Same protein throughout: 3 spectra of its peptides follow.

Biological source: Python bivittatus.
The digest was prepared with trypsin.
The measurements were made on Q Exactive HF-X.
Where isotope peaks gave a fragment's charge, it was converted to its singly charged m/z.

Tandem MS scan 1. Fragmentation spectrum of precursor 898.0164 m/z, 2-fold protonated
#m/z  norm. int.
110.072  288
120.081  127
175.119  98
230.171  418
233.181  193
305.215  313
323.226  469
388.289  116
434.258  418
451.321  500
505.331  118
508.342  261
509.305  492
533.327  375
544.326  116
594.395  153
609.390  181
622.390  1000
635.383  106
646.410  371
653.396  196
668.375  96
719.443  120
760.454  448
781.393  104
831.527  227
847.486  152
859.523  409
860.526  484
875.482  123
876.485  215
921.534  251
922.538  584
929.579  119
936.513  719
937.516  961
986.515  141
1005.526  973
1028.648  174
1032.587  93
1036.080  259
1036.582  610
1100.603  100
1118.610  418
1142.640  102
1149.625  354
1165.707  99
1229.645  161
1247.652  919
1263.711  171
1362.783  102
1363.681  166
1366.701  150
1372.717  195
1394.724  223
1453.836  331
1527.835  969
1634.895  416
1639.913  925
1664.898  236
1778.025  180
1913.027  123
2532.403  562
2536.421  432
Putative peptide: [+304.2071]-EVIGGVPGEW[+15.9949]K[+304.2071]
Probability correct: 0.90
Assignments: y(5) = 936.513 | y(1) = 451.321 | b(5) = 760.454 | b(1) = 434.258 | b(6) = 859.523 | b(2) = 533.327 | b(3) = 646.410 | y(8) = 1149.625 | tag ion = 305.215 | a(6) = 831.527 | y(2) = 653.396 | a(2) = 505.331 | y(2)-18 = 635.383 | b(9) = 1142.640

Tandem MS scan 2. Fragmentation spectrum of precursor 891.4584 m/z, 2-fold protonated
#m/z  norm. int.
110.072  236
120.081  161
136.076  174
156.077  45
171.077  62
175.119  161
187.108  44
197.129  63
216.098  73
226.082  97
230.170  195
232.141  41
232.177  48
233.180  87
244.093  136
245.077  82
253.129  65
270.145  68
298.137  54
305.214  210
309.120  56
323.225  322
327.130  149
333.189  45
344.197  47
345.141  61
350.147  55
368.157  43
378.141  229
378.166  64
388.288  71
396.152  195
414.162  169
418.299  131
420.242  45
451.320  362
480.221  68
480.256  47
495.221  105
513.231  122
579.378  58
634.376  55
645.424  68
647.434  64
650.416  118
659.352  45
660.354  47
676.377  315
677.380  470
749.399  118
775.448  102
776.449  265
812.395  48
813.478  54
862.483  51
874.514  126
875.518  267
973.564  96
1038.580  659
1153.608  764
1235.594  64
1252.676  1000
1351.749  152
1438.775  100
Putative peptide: ENTSVVDYVVPVFTGR
Probability correct: 0.99
Assignments: y(6) = 676.377 | imm Y = 136.076 | b(4)-18 = 414.162 | imm F = 120.081 | y(1) = 175.119 | b(3)-18 = 327.130 | b(2) = 244.093 | y(8) = 874.514 | b(5)-18 = 513.231 | y(7) = 775.448 | b(2)-18 = 226.082 | a(2) = 216.098 | internal-VDY = 378.166 | b(3) = 345.141 | internal-PVF = 344.197 | y(4) = 480.256 | y(3) = 333.189 | y(6)-17 = 659.352 | y(2) = 232.141

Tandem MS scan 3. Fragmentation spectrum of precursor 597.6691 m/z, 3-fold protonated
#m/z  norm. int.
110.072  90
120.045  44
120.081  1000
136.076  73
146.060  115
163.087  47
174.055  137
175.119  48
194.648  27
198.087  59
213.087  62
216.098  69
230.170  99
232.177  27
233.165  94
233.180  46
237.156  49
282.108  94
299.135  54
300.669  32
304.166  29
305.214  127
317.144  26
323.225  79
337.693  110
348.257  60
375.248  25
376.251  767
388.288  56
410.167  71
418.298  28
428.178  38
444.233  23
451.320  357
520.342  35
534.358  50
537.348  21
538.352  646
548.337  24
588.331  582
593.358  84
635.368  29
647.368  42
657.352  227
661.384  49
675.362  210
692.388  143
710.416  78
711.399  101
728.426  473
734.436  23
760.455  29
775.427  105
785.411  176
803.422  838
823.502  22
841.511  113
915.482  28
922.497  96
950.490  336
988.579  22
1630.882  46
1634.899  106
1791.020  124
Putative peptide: [+304.2071]-APDSQFIW[+3.9949]SK[+304.2071]
Probability correct: 0.90
Assignments: imm F = 120.081 | b(5) = 803.422 | b(1) = 376.251 | y(2) = 538.352 | b(3) = 588.331 | y(3) = 728.426 | y(1) = 451.320 | b(6) = 950.490 | b(4)-18 = 657.352 | b(4) = 675.362 | b(5)-18 = 785.411 | tag ion = 305.214 | y(4) = 841.511 | a(5) = 775.427 | y(3)-17 = 711.399 | a(6) = 922.497 | y(3)-18 = 710.416 | internal-SQ = 216.098 | internal-PD = 213.087 | a(1) = 348.257 | internal-SQ-18 = 198.087 | a(4) = 647.368 | internal-PDSQ = 428.178 | y(2)-18 = 520.342 | internal-IW[+3.9949] = 304.166 | y(4)-18 = 823.502 | y(5) = 988.579

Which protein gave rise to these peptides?
Myomesin-1-like (LOC103061972, A0A9F2QWU4).

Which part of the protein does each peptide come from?
ENTSVVDYVVPVFTGR (156-171), EVIGGVPGEWK (970-980), APDSQFIWSK (1160-1169).

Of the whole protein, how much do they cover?
37 out of 1332 residues (3%).